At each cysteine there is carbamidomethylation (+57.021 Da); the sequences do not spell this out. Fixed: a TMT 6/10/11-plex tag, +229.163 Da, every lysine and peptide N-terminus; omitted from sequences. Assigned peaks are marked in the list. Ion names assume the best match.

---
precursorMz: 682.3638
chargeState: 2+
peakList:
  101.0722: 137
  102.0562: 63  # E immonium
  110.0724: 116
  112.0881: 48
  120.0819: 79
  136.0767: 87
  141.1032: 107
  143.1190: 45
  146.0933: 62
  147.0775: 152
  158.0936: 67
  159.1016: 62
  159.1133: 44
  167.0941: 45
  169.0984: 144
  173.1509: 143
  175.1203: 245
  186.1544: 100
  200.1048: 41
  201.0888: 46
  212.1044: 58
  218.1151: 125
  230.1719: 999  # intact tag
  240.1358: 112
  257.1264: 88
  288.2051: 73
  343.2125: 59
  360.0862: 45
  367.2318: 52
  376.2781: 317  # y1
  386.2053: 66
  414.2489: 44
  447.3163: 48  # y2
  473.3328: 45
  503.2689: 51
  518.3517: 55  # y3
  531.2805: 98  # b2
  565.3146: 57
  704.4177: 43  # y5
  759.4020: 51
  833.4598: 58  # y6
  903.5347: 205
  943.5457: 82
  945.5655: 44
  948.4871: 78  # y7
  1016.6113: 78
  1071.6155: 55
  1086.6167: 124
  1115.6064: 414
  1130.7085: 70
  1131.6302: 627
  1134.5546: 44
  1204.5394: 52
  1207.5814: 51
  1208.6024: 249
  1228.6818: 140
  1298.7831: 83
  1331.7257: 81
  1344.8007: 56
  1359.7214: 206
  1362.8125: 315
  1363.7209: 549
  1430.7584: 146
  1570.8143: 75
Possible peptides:
1) WDEGEAAK (90%)
Mods: only the fixed ones; Molecular formula: C55[13C]8H96N12[15N]2O19; Error: -4.0 ppm; Matched intensity: 21%; Backbone bonds with an ion: 6 of 7; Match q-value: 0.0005; Order taken from the database: G4-E5

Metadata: The sample was taken from Cupriavidus necator H16. The study examines how Cupriavidus necator H16 responds to nitrogen limitation, which induces PHA bioplastic production. Cells were grown 48 h in minimal gluconate medium with full or limited ammonium. They were compared by expression proteomics and by TMT-labelled thermal proteome profiling of intact cells across a heat gradient. Experimental condition: strain: H16; material: cells. Digested with trypsin. Instrument used: Q Exactive. Fragment m/z values are singly charged equivalents where a charge could be assigned, and as recorded otherwise.